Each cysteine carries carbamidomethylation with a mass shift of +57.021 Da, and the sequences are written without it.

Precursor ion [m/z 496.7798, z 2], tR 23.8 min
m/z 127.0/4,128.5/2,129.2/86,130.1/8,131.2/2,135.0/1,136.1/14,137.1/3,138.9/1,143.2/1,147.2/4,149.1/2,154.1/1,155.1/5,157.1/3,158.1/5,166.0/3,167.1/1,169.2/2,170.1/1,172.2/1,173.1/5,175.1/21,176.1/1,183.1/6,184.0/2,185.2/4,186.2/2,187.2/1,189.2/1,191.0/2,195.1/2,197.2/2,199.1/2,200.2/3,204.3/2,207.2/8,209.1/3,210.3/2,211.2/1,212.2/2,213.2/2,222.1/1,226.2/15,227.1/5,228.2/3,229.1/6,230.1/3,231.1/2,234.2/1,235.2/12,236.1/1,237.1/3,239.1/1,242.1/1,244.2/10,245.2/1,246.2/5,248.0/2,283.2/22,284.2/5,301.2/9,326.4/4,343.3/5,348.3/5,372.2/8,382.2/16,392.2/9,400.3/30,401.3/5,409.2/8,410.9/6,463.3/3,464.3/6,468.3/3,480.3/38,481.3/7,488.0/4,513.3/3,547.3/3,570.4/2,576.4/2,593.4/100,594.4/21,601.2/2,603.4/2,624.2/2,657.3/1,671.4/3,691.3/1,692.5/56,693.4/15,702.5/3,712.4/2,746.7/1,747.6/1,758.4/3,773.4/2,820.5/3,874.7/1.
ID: GDKVIAYAR
Est. probability: 0.99
Calculated monoisotopic mass: 991.5451 Da | Bond coverage: 8 of 8 | Protein match: Malate synthase G (glcB, I7FMS9) | Protein positions: 165-173 | Taxon: Mycolicibacterium smegmatis | Neutral mass: 991.545 Da
Peaks accounted for: immonium Y 136.1, b2-18 155.1, y1-18 157.1, y1-17 158.1, b2 173.1, y1 175.1, y2-17 229.1, y2 246.2, b3-18 283.2, b3 301.2, a4 372.2, b4-18 382.2, y3-17 392.2, b4 400.3, b4 isotope 401.3, y3 409.2, y4-17 463.3, y8^2 468.3, y4 480.3, y4 isotope 481.3, b5 513.3, y5-17 576.4, y5 593.4, y5 isotope 594.4, y6 692.5, y6 isotope 693.4, y7 820.5

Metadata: Organism(s): Mycolicibacterium smegmatis. Experimental condition: material: whole cells; medium: Middlebrook 7H9; time: mid-exponential phase (OD600 0.8); genotype: wild type. Enzyme: trypsin. The experiment used Orbitrap Fusion as its mass spectrometer. Fragments were measured at unit resolution, so match them within 0.5 m/z.